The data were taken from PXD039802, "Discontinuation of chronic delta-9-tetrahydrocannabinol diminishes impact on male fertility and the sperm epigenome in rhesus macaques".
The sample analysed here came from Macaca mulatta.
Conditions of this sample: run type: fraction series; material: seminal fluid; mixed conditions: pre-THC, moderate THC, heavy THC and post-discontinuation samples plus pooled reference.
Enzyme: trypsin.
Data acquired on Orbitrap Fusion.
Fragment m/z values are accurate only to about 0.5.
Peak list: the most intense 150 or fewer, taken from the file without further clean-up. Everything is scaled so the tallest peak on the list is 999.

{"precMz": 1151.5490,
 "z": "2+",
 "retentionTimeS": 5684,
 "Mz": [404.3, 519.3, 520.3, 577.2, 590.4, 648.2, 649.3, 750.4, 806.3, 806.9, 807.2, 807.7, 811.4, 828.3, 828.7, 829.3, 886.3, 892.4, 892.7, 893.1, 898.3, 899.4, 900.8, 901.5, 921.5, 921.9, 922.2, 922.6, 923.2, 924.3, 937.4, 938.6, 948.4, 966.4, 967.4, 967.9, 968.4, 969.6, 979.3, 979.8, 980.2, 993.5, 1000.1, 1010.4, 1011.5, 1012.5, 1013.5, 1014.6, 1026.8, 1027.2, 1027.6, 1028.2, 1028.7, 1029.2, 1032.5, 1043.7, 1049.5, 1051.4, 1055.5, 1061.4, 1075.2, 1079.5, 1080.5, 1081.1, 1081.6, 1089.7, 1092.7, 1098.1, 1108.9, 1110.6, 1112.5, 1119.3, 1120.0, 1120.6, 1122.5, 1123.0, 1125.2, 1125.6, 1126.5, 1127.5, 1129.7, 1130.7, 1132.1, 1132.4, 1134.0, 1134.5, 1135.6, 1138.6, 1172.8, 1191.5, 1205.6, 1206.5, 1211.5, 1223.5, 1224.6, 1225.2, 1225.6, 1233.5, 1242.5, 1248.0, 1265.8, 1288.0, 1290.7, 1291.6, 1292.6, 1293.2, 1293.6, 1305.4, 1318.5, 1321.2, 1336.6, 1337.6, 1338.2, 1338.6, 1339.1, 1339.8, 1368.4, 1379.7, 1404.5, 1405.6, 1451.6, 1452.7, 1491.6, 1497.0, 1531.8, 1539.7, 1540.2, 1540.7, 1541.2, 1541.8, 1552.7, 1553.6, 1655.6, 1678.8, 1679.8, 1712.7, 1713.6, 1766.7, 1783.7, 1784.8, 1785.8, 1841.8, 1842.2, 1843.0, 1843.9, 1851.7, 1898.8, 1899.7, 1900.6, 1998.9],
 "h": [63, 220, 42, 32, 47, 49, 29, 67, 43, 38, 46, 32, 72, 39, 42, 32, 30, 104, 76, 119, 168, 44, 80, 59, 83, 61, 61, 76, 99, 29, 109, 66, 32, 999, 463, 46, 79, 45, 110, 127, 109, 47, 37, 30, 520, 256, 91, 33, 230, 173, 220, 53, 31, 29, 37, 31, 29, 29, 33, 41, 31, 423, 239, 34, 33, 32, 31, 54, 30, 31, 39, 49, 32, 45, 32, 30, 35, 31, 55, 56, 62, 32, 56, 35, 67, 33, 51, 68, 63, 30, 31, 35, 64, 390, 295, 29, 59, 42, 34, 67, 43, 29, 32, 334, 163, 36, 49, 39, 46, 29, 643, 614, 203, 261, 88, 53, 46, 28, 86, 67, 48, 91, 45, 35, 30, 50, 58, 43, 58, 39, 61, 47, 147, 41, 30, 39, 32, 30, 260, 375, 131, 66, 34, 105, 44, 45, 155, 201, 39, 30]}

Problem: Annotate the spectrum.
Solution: y4 577.2, y5 +A 648.2, y6 +Y 811.4, y7 +S 898.3, y8 +I 1011.5, y9 +D 1126.5, y10 +P 1223.5, y11 +L 1336.6, y12 +D 1451.6, y13 +T 1552.7, y14 +C[+57.0215] 1712.7, y15 +A 1783.7, y15(2+) 892.4, y16 +D 1898.8, b1 +[+304.2071]-V 404.3, b2 +D 519.3, b3 +A 590.4, b4 +C[+57.0215] 750.4, b6 +TD 966.4, b7 +L 1079.5, b9 +PD 1291.6, b10 +I 1404.5, b11 +S 1491.6, b15 1998.9, y8-18 993.5, y10-18 1205.6, y10-17 1206.5, y11-18 1318.5, y15-17 1766.7, b6-18 948.4, b2 iso1 520.3, y7 iso1 899.4, b6 iso1 967.4, y8 iso1 1012.5, b7 iso1 1080.5, y10 iso1 1224.6, b9 iso1 1292.6, y11 iso1 1337.6, b10 iso1 1405.6, y13 iso1 1553.6, y14 iso1 1713.6, y16 iso1 1899.7

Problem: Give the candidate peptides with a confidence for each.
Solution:
  [+304.2071]-VDAC[+57.0215]TDLPDISYASWER - 99%

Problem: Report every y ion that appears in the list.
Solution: y4, y5, y6, y7, y8, y9, y10, y11, y12, y13, y14, y15 and y16.